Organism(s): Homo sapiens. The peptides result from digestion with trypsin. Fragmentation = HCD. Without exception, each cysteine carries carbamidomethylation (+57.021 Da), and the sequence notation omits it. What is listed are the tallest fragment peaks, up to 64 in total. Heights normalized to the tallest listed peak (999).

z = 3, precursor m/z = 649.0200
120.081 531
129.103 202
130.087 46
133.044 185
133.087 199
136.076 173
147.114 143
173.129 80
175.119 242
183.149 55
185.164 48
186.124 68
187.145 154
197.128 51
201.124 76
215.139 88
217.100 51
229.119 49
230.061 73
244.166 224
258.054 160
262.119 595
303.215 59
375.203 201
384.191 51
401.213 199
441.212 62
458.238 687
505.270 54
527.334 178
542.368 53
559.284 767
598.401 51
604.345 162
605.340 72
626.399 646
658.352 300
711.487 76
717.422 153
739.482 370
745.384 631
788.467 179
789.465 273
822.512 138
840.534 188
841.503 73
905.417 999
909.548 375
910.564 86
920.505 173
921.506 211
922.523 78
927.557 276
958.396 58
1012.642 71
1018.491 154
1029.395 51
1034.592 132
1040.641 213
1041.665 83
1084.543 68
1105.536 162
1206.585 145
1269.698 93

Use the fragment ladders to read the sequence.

The precursor's neutral mass is 1944.038 Da, given m/z 649.0200 and charge 3+.

Here is the y series, read from the C-terminus and starting from water plus a proton (19.018):
y1 175.119: +156.101 = R
y3 401.213: +226.094 = a mass that would fit E + P
y4 458.238: +57.025 = G
y5 559.284: +101.046 = T
y6 658.352: +99.068 = V
y7 745.384: +87.032 = S
y8 905.417: +160.033 = C(+57.02)
y9 1018.491: +113.074 = L/I
y10 1105.536: +87.045 = S
y11 1206.585: +101.049 = T
The last y ion falls 738.46 short of MH+, which corresponds to a gap of unknown composition

In the b series, reading runs from the N-terminus and begins at a proton (1.007):
b 527.334: +526.327 = a gap of unknown composition
b 626.399: +99.065 = V
b 739.482: +113.083 = L/I
b 840.534: +101.052 = T
b 927.557: +87.023 = S
b 1040.641: +113.084 = L/I

Reading, N- to C-terminus: [526.327 Da]VLTSLCSVTG[226.094 Da]R (unresolved stretches are given as masses). Any L could be I.

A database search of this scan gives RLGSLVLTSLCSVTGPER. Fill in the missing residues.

Gap 526.327 -> RLGSL (526.323)
Gap 226.094 -> PE (226.095)
Peptide mass: 1944.046 Da (calculated).

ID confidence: 90%
Peak assignments:
| m/z | ion |
|---|---|
| 133.044 | C(cam) immonium |
| 173.129 | int(SL-CO) |
| 175.119 | y1 |
| 187.145 | int(LT-CO) |
| 197.128 | int(LT-H2O) |
| 201.124 | int(SL) |
| 215.139 | int(LT) |
| 384.191 | y3-NH3 |
| 401.213 | y3 |
| 441.212 | y4-NH3 |
| 458.238 | y4 |
| 527.334 | b5 |
| 559.284 | y5 |
| 598.401 | a6 |
| 626.399 | b6 |
| 658.352 | y6 |
| 711.487 | a7 |
| 739.482 | b7 |
| 745.384 | y7 |
| 822.512 | b8-H2O |
| 840.534 | b8 |
| 905.417 | y8 |
| 909.548 | b9-H2O |
| 927.557 | b9 |
| 1018.491 | y9 |
| 1040.641 | b10 |
| 1105.536 | y10 |
| 1206.585 | y11 |
| 1269.698 | b12-H2O |